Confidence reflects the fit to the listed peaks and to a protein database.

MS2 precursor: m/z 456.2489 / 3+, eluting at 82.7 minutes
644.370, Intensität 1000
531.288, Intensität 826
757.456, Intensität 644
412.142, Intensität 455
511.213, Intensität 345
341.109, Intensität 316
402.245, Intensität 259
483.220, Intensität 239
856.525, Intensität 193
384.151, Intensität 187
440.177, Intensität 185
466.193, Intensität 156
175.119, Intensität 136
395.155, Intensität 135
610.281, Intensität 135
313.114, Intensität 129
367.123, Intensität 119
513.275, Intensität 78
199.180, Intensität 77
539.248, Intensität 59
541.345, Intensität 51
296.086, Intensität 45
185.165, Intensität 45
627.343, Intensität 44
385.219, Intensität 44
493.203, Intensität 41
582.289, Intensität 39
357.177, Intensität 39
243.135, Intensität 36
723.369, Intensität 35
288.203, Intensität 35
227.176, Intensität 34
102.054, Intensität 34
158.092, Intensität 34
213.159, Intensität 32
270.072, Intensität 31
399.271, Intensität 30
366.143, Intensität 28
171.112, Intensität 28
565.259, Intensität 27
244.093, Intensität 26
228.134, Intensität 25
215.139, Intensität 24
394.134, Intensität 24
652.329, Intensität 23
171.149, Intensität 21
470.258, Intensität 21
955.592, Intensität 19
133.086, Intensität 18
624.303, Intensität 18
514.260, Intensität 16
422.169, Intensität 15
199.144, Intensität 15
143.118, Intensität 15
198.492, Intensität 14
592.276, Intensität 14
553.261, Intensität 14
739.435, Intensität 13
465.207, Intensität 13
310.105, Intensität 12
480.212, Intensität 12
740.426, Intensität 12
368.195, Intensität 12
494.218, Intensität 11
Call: ADN[Ammonia-loss]GAVVLLENLR [0.70]
Annotation: [(644.370, "y5"), (531.288, "y4"), (757.456, "y6"), (412.142, "b5"), (511.213, "b6"), (341.109, "b4"), (402.245, "y3"), (483.220, "a6"), (856.525, "y7"), (384.151, "a5"), (175.119, "y1"), (610.281, "b7"), (313.114, "a4"), (513.275, "y4-H2O"), (199.180, "int LL-CO"), (185.165, "int VL-CO"), (627.343, "y5-NH3"), (385.219, "y3-NH3"), (493.203, "b6-H2O"), (582.289, "a7"), (357.177, "int LEN"), (243.135, "int LE"), (723.369, "b8"), (288.203, "y2"), (227.176, "int LL"), (102.054, "immonium E"), (158.092, "y1-NH3"), (213.159, "int VL"), (270.072, "int DN[Ammonia-loss]G"), (171.112, "int AV"), (244.093, "int EN"), (228.134, "int NL"), (215.139, "int LE-CO"), (394.134, "b5-H2O"), (171.149, "int VV-CO"), (470.258, "int LLEN"), (955.592, "y8"), (514.260, "y4-NH3"), (199.144, "int VV"), (143.118, "int AV-CO"), (592.276, "b7-H2O"), (740.426, "y6-NH3")]

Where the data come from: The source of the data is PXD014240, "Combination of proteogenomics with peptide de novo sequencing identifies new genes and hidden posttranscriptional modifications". The analysed material came from Sordaria macrospora. Sample conditions: strain: R19027 (wild type); genotype: wild type; genome: PRJNA391581; material: mycelium; time: 7 days; medium: BMM liquid medium; method: trypsin digestion, pH 8. Digest: trypsin.